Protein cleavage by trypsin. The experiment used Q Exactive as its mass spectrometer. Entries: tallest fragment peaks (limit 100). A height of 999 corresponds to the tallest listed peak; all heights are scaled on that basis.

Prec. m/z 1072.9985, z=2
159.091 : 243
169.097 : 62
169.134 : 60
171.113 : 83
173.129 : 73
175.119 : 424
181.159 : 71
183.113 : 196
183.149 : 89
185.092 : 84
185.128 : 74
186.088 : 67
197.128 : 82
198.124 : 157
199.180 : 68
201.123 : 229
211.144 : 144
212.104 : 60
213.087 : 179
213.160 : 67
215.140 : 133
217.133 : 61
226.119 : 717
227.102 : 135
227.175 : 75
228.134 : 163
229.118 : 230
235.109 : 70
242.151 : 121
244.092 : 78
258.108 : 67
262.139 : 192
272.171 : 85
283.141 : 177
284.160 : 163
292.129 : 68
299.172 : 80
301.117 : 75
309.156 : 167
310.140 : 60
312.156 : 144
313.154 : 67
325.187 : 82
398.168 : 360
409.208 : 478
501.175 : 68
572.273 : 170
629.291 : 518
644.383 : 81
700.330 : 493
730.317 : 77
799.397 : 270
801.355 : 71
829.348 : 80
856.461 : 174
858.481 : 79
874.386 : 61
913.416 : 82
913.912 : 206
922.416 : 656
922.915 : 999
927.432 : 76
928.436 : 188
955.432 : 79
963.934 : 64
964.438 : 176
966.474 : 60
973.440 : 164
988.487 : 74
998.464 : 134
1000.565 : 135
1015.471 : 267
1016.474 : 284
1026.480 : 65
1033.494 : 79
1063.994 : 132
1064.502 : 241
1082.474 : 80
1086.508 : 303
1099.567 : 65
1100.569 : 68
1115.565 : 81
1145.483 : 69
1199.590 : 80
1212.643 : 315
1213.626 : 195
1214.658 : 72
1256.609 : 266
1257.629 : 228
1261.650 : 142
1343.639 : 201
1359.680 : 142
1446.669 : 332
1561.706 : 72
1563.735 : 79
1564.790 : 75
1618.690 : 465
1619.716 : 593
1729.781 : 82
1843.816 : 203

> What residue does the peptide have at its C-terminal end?
Residue: lysine (K).

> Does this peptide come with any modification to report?
No reportable modification.

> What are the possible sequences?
{"LSTPQGDCSGLASEVAGYFDK": "almost certain, 99%"}

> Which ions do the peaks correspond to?
173.129 a2, 183.113 b2-H2O, 201.123 b2, 228.134 internal VAG, 242.151 internal GLA, 262.139 y2, 283.141 internal PQG, 284.160 b3-H2O, 292.129 internal AGY, 398.168 internal PQGD, 409.208 y3, 501.175 internal PQGDC, 572.273 y4, 629.291 y5, 700.330 y6, 799.397 y7, 913.416 y18-H2O++, 922.416 y18++, 922.915 y18++ iso1, 928.436 y8, 963.934 y19-H2O++, 1015.471 y9, 1016.474 y9 iso1, 1063.994 precursor-H2O++, 1064.502 precursor-H2O++ iso1, 1086.508 y10, 1199.590 y11, 1256.609 y12, 1343.639 y13, 1446.669 y14, 1618.690 y16, 1843.816 y18

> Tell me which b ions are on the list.
b2.

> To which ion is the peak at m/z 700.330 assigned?
The ion at m/z 700.330 is y6, corresponding to the last 6 residues (AGYFDK), charge 1+.